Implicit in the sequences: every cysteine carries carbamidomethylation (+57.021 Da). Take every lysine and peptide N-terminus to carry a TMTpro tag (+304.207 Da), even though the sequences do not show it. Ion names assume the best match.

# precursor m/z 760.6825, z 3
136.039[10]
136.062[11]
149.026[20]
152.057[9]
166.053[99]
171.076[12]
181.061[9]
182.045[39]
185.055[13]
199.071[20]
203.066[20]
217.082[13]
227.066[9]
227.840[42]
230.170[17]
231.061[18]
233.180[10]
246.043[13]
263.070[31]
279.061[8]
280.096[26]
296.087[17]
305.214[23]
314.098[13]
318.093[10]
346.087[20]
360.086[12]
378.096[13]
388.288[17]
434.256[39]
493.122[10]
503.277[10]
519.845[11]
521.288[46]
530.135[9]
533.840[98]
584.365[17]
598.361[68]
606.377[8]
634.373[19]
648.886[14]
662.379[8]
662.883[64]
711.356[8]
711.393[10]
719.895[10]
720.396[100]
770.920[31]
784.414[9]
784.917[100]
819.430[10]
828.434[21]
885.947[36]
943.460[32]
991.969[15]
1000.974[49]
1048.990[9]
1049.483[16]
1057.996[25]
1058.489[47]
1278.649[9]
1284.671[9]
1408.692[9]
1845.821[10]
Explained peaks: 166.053 y1 +M[Oxidation] | 280.096 y2 +N | 434.256 b1 +E | 521.288 b2 +S | 634.373 b3 +L | 533.840 b4^2 +K | 598.361 b5^2 +E | 662.883 b6^2 +E | 720.396 b7^2 +D | 784.917 b8^2 +E | 828.434 b9^2 +S | 885.947 b10^2 +D | 943.460 b11^2 +D | 1000.974 b12^2 +D | 1057.996 b13^2 +N | 263.070 y2-17 | 378.096 y3-17 | 493.122 y4-17 | 503.277 b2-18 | 711.393 b7-18^2 | 819.430 b9-18^2 | 991.969 b12-18^2 | 1048.990 b13-18^2 | 1049.483 b13-17^2 | 606.377 a3 | 185.055 SD-18 internal | 199.071 ES-18 internal | 203.066 SD internal | 217.082 ES internal | 231.061 DD internal | 318.093 SDD internal | 346.087 DDD internal | 305.214 cleaved tag | 1058.489 b13^2 M+1
First choice: ESLKEEDESDDDNM[Oxidation], 99%
Elemental formula: C79[13C]14H148N18[15N]4O41S
Theoretical neutral mass: 2279.0244 Da
Intensity explained: 73%
Source protein: Proteasome subunit alpha type-3 (PSMA3, P25788)
Taxon: Homo sapiens
Order taken from the database: none

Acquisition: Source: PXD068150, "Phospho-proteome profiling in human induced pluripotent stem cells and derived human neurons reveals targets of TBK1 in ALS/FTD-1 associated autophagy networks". The sample derives from Homo sapiens. Sample details: method: TMTpro 18-plex, Orbitrap HCD MS2. Peptides were generated by digestion with trypsin. Fragmentation = HCD.